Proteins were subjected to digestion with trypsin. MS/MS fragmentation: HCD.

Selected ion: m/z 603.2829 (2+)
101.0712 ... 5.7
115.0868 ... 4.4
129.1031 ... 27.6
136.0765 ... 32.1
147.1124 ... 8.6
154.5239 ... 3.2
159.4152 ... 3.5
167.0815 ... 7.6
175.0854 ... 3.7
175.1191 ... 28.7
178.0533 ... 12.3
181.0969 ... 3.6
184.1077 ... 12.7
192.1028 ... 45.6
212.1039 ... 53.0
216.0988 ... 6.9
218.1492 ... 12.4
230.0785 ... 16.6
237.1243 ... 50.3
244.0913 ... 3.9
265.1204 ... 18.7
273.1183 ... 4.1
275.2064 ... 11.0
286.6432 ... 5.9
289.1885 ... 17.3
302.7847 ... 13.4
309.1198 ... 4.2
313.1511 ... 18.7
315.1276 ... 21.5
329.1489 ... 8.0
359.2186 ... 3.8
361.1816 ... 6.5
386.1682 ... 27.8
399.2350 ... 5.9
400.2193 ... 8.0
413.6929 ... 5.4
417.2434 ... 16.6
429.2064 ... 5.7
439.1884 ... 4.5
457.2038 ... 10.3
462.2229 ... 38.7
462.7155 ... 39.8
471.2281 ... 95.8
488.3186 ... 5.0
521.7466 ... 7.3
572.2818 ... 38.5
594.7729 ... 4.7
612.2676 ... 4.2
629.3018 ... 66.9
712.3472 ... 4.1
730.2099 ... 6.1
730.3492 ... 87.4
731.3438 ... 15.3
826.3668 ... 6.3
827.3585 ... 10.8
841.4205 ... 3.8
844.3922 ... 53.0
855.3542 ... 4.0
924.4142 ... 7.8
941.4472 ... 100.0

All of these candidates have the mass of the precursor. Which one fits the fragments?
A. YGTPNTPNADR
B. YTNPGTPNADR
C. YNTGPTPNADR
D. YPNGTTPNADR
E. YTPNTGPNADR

The answer is YTPNTGPNADR, option E.

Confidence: near certain, 99%
Fragment assignments: 136.0765 = Imm-Y | 175.1191 = y_1 | 184.1077 = int PN-CO | 212.1039 = int PN | 216.0988 = int NT | 237.1243 = a_2 | 265.1204 = b_2 | 273.1183 = y_2-NH3 | 286.6432 = y_5²⁺ | 313.1511 = int TPN | 361.1816 = y_3 | 413.6929 = y_8-H2O²⁺ | 462.2229 = y_9-H2O²⁺ | 462.7155 = y_9-NH3²⁺ | 471.2281 = y_9²⁺ | 521.7466 = y_10²⁺ | 572.2818 = y_5 | 594.7729 = precursor-NH3²⁺ | 612.2676 = y_6-NH3 | 629.3018 = y_6 | 712.3472 = y_7-H2O | 730.3492 = y_7 | 731.3438 = b_7 | 827.3585 = b_8-H2O | 844.3922 = y_8 | 924.4142 = y_9-NH3 | 941.4472 = y_9